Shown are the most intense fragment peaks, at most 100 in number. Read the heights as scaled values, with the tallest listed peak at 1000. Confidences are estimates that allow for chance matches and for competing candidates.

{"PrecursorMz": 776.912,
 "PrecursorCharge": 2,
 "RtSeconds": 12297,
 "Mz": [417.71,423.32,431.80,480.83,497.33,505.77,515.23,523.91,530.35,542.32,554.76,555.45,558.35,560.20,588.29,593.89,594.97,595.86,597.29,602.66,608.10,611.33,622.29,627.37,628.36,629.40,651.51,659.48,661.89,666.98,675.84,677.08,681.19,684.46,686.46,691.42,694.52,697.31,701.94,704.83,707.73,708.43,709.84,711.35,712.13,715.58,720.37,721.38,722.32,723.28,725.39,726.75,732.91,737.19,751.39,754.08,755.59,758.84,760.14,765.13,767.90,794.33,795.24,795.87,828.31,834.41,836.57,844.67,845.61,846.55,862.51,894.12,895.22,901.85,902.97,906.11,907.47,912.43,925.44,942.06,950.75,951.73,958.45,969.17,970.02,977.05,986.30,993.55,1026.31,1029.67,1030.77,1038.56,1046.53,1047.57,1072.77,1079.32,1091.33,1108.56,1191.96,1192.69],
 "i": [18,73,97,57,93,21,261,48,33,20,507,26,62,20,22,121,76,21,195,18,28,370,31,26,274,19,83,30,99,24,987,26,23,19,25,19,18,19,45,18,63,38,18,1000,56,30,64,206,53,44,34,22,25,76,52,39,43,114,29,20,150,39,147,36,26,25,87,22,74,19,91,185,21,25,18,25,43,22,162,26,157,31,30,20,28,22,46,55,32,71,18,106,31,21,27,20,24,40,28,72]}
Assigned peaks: {"560.20": "y5", "828.31": "y7", "925.44": "y8", "1038.56": "y9", "515.23": "b3", "628.36": "b4", "725.39": "b5", "862.51": "b6", "431.80": "b6 2+", "993.55": "b7", "1108.56": "b8", "554.76": "b8 2+", "611.33": "b9 2+", "675.84": "b10 2+", "711.35": "b11 2+", "542.32": "y5-H2O", "907.47": "y8-H2O", "497.33": "b3-H2O", "767.90": "prec-H2O 2+", "629.40": "b4 isotope"}
First choice: [TMT6plex]-AVDIPHMDIEAL (confidence 0.99)
PTMs: a TMT 6/10/11-plex tag on the N-terminus
Formula: C66[13C]4H114N15[15N]O21S
Calculated mass: 1551.8170 Da
Bond coverage: 9 of 11
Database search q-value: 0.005
Measured neutral mass: 1551.809 Da
Specificity: one end was not made by the enzyme
Order not fixed by the main ion series: A1-D3

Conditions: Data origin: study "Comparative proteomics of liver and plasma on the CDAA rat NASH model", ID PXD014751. Organism of origin: Rattus norvegicus. Conditions of this sample: strain: Han Wistar (RjHan:WI); time: 12 weeks on diet; diet: CDAA and CSAA animals mixed in one TMT plex. The digest was prepared with trypsin. The instrument was Orbitrap Fusion Lumos, and the fragmentation method was CID. Fragment m/z values are accurate only to about 0.5.